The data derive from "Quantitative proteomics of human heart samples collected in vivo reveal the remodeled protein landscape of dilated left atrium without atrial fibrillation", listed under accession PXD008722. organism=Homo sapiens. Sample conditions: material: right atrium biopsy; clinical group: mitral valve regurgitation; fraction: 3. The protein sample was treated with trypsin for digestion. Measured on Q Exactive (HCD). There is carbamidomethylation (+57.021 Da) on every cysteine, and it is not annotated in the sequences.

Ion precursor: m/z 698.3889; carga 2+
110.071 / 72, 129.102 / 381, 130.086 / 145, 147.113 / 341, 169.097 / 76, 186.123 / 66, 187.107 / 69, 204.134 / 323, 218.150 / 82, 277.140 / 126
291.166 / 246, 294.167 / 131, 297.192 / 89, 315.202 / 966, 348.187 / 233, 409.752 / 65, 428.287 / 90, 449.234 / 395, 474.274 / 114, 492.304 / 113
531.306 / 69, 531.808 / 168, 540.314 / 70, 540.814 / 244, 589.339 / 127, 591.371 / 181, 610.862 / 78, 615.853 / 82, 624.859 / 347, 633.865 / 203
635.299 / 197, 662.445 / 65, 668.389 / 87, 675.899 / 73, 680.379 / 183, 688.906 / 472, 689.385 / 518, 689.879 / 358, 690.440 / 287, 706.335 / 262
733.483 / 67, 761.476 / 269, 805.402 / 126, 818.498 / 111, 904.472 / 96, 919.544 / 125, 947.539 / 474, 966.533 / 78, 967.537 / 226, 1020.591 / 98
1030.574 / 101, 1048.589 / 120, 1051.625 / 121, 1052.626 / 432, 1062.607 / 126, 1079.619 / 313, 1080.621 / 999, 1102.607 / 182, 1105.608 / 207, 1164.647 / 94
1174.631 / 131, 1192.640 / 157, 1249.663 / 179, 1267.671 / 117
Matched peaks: y1 (147.113), y2 (204.134), y3 (291.166), y4 (348.187), y5 (449.234), y7 (635.299), y8 (706.335), y9 (805.402), y10 (904.472), y12 (1102.607), b2 (294.167), b4 (492.304), b5 (591.371), b6 (690.440), b7 (761.476), b8 (818.498), b8++ (409.752), b9 (947.539), b9++ (474.274), b10 (1048.589), b11 (1105.608), b12 (1192.640), b13 (1249.663), y1-H2O (129.102), y1-NH3 (130.086), y2-H2O (186.123), y2-NH3 (187.107), b2-NH3 (277.140), b10-H2O (1030.574), b12-H2O (1174.631), a6 (662.445), a7 (733.483), a9 (919.544), a10 (1020.591), a12 (1164.647), prec-H2O++ (689.385), prec-NH3++ (689.879), imm(H) (110.071)
Rank 1: HRVVVVAGETGSGK, 99%
Formula: C59H102N20O19 | Calculated monoisotopic mass: 1394.7630 Da | Matched intensity: 55% | Cleavages seen: 11 of 13 | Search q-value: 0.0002 | Source protein: ATP-dependent RNA helicase DHX29 (DHX29, Q7Z478) | Protein positions: 588-601 | Neutral mass: 1394.763 Da | Order not fixed by the main ion series: H1-R2